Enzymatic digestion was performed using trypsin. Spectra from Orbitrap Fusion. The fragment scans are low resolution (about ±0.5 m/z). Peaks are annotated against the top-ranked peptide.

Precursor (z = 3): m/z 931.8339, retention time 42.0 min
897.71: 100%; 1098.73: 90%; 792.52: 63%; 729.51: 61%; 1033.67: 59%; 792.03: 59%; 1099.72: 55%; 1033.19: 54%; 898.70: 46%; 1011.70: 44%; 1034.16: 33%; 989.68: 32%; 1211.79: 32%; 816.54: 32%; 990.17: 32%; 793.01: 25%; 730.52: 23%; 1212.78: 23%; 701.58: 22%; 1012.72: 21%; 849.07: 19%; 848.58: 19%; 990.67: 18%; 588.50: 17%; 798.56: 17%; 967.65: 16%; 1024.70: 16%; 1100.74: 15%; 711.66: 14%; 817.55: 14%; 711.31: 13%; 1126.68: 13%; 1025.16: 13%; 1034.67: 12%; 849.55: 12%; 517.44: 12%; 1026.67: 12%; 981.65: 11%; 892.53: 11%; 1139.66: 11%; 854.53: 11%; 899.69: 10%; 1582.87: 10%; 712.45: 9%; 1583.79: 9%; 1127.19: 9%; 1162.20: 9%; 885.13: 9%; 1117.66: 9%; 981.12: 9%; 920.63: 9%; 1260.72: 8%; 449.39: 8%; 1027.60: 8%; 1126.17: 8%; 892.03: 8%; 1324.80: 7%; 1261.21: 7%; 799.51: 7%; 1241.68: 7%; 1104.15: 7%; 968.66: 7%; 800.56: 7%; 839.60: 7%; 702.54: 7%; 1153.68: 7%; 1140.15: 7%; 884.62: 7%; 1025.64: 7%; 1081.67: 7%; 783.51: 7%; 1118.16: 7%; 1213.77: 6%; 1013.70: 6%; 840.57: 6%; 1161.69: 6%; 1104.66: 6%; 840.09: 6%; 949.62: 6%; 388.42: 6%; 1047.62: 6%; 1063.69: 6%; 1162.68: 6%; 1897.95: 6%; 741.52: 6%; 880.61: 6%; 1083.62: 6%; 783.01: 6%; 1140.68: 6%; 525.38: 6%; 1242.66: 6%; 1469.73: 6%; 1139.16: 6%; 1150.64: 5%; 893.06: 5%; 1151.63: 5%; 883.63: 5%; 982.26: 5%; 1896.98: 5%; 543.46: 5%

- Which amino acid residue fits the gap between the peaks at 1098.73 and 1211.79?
  The distance between the peaks is 113.06, which fits the residue mass of leucine or isoleucine (L/I), 113.08.

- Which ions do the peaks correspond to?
  y4 = 388.42, y9++ = 449.39, y5 = 517.44, b6-H2O = 525.38, b6 = 543.46, y6 = 588.50, y7 = 701.58, y7 M+1 = 702.54, b7 = 729.51, b7 M+1 = 730.52, b17-H2O++ = 783.01, b17++ = 792.03, b8-H2O = 798.56, b8-H2O M+1 = 799.51, b8 = 816.54, b8 M+1 = 817.55, b18-H2O++ = 839.60, b18++ = 848.58, y9-NH3 = 880.61, y19++ = 884.62, b19++ = 892.03, y9 = 897.71, y9 M+1 = 898.70, y21++ = 989.68, y10 = 1011.70, y10 M+1 = 1012.72, b10 = 1026.67, b10 M+1 = 1027.60, y22++ = 1033.19, y11-NH3 = 1081.67, b11 = 1083.62, y11 = 1098.73, y11 M+1 = 1099.72, y23++ = 1126.17, b24++ = 1139.16, y24++ = 1161.69, y12 = 1211.79, y12 M+1 = 1212.78, b13 = 1241.68, b13 M+1 = 1242.66, b16 = 1469.73, b17 = 1582.87, b17 M+1 = 1583.79, b20 = 1896.98, b20 M+1 = 1897.95

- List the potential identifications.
  GIATEAWSPLGGTGGNLLSNPVLAEIGAK
Probability correct: 0.99

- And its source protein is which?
  2,5-didehydrogluconate reductase (Blon_0820, B7GQ43, Bifidobacterium longum), residues 180 to 208.